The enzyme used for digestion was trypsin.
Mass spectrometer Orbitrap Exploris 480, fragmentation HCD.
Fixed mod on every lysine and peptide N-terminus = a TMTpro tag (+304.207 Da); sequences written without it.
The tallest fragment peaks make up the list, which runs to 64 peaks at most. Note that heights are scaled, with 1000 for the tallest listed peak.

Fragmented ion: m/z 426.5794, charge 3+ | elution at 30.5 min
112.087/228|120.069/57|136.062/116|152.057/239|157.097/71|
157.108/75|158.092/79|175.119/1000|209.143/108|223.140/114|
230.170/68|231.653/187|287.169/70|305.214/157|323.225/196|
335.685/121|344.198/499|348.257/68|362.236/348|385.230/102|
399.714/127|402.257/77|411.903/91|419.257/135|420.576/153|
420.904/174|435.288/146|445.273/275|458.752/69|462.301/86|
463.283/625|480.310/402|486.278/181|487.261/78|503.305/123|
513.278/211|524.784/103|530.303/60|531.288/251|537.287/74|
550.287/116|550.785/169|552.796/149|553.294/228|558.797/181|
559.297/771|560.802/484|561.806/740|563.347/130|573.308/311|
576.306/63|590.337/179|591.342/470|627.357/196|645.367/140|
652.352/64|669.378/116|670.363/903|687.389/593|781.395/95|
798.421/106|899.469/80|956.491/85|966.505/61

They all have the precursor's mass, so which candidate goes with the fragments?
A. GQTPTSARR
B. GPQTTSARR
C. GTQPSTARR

GTQPSTARR, labeled C.

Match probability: 99%
Identified fragments: 112.087 [R-NH3 immonium], 157.108 [y(1)-H2O], 158.092 [y(1)-NH3], 175.119 [y(1)], 305.214 [tag ion], 335.685 [y(6)-NH3++], 344.198 [y(6)++], 362.236 [b(1)], 385.230 [y(3)-NH3], 399.714 [y(7)-NH3++], 402.257 [y(3)], 420.576 [p-H2O+++], 420.904 [p-NH3+++], 435.288 [a(2)], 445.273 [b(2)-H2O], 458.752 [y(8)++], 463.283 [b(2)], 486.278 [y(4)-NH3], 503.305 [y(4)], 513.278 [internal-PSTAR], 563.347 [a(3)], 573.308 [y(5)-NH3], 590.337 [y(5)], 591.342 [b(3)], 669.378 [y(6)-H2O], 670.363 [y(6)-NH3], 687.389 [y(6)], 798.421 [y(7)-NH3], 899.469 [y(8)-NH3]